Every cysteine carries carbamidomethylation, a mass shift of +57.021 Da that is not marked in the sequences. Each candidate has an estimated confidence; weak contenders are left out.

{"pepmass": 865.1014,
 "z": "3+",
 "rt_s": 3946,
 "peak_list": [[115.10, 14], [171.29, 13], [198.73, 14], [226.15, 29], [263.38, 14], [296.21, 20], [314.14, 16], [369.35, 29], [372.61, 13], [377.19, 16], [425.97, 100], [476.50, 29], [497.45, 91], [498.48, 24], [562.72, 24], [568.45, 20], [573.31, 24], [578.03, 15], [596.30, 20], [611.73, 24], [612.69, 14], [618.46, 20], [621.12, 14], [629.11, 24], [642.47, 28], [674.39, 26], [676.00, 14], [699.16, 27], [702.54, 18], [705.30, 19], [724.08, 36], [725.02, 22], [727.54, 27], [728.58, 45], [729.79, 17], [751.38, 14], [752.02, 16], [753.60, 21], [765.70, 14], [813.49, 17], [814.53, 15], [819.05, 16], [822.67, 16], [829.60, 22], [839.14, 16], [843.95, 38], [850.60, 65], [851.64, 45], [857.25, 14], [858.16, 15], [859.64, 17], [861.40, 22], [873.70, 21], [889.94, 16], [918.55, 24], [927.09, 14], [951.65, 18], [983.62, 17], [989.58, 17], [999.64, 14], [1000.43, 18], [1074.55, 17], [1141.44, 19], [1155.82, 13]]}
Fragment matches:
y4+: 497.45
y6+ +QQ: 753.60
y7+ +P: 850.60
y7++: 425.97
y8+ +T: 951.65
y8++: 476.50
y17++: 999.64
b5++: 263.38
b6+ +A: 596.30
b7+ +M: 727.54
b14++: 765.70
b13-H2O++: 699.16
b11-H2O++ or a6+: 568.45
y4+ M+1: 498.48
y7+ M+1: 851.64
Rank 1: RGPLTAMPDTLCTDLTPQQPQPR, probability 90%
Chemical formula: C109H181N33O36S2
Error: +1.4 ppm
Intensity explained: 35%
Cleavages seen: 8 of 22
Protein's organism: Methylorubrum extorquens
Precursor neutral mass: 2592.282 Da
Stretches of unproven order: R1-T5, P8-D14, P20-R23

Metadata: The sample was taken from Methylorubrum extorquens PA1. Experimental condition: strain: PA1; material: bacterial cells. The digest was prepared with trypsin. Acquired on Orbitrap Fusion with HCD. Fragment m/z values are accurate only to about 0.5.